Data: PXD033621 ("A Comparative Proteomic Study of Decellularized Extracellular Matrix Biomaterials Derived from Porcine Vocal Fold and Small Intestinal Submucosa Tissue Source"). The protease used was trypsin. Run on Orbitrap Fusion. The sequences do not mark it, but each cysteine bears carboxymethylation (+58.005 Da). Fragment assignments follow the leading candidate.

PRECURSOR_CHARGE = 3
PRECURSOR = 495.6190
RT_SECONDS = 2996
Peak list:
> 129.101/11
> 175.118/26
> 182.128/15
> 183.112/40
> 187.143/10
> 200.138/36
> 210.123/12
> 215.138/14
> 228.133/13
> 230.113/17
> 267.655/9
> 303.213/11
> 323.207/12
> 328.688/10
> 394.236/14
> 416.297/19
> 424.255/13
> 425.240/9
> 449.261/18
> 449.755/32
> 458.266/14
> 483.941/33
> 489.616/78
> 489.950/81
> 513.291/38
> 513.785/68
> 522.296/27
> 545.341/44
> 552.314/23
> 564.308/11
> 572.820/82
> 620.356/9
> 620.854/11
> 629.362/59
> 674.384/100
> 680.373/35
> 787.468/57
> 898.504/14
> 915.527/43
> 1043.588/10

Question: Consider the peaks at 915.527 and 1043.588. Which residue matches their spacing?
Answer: Gap 128.061: glutamine (Q), residue mass 128.059.

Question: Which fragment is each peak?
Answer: 175.118 (y1), 303.213 (y2), 416.297 (y3), 545.341 (y4), 674.384 (y5), 787.468 (y6), 394.236 (y6(2+)), 915.527 (y7), 458.266 (y7(2+)), 1043.588 (y8), 522.296 (y8(2+)), 572.820 (y9(2+)), 629.362 (y10(2+)), 228.133 (b2), 328.688 (y5-H2O(2+)), 898.504 (y7-NH3), 449.261 (y7-H2O(2+)), 449.755 (y7-NH3(2+)), 513.291 (y8-H2O(2+)), 513.785 (y8-NH3(2+)), 564.308 (y9-NH3(2+)), 620.356 (y10-H2O(2+)), 620.854 (y10-NH3(2+)), 210.123 (b2-H2O), 323.207 (b3-H2O), 424.255 (b4-H2O), 425.240 (b4-NH3), 552.314 (b5-H2O), 680.373 (b6-H2O), 200.138 (a2), 489.616 (precursor-H2O(3+)), 187.143 (int LT-CO), 215.138 (int LT), 230.113 (int TQ), 489.950 (precursor-H2O(3+) isotope)

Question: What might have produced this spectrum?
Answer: QVLTQQLEELKR, probability 99%